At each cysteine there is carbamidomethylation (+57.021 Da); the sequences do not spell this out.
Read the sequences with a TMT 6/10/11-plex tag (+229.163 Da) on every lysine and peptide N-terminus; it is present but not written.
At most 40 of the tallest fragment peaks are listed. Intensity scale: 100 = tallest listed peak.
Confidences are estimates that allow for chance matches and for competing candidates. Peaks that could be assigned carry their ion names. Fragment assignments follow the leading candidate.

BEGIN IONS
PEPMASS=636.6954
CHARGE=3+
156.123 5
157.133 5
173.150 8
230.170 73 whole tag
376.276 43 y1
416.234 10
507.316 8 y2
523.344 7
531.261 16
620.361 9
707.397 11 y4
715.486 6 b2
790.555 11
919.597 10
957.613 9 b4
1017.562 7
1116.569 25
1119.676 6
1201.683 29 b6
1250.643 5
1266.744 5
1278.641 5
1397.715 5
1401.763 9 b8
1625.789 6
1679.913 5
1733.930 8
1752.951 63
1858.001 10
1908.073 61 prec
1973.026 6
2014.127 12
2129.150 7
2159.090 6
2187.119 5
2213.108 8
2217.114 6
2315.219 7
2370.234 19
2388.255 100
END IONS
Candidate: QKLEEDAEMK
Estimated probability: 0.99
Could also be: none close
Mods: only the fixed ones
Intensity explained: 38%
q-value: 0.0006
Measured neutral mass: 1907.064 Da
Order not shown by the fragments: Q1-K2, L3-E4, E5-D6, A7-E8

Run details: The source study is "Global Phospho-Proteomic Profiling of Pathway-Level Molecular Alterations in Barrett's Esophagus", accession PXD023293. This sample is of Homo sapiens origin. The sample: material: esophageal biopsy; multiplexed: Barrett's esophagus, paired adjacent normal and non-Barrett's control biopsies. For digestion, trypsin was used. Acquisition was done on Q Exactive HF-X. Processing: isotope clusters collapsed and converted to charge 1; other peaks left as measured.